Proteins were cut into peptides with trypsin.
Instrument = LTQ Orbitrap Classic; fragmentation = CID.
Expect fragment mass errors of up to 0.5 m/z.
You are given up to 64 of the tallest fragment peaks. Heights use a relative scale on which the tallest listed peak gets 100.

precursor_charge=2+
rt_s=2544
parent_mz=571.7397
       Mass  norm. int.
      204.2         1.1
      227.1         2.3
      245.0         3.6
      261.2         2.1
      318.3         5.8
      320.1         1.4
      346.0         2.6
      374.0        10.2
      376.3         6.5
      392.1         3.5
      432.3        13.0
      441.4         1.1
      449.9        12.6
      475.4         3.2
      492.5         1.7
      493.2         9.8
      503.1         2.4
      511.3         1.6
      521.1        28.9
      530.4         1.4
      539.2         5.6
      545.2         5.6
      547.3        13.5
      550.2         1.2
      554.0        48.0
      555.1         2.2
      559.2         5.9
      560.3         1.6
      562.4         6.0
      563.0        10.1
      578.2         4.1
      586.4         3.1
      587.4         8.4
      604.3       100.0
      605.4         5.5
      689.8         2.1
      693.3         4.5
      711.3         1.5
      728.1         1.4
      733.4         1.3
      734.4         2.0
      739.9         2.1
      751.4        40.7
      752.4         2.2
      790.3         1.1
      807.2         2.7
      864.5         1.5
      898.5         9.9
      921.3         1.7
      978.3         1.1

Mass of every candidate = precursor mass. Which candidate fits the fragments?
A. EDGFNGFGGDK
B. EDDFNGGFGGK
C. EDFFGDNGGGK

C: EDFFGDNGGGK. For the b and y ions, the match counts are 5 for A, 7 for B and 14 for C.

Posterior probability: 99%
Ion assignments: 604.3 (y7), 751.4 (y8), 521.1 (b4-H2O), 547.3 (y6), 432.3 (y5), 449.9 (y9^2+), 563.0 (precursor-H2O^2+), 898.5 (y9), 587.4 (y7-NH3), 376.3 (y8^2+), 318.3 (y4), 539.2 (b4), 605.4 (y7 iso1), 693.3 (b6-H2O), 245.0 (b2), 392.1 (b3), 586.4 (y7-H2O), 227.1 (b2-H2O), 752.4 (y8 iso1), 261.2 (y3), 734.4 (y8-NH3), 711.3 (b6), 204.2 (y2)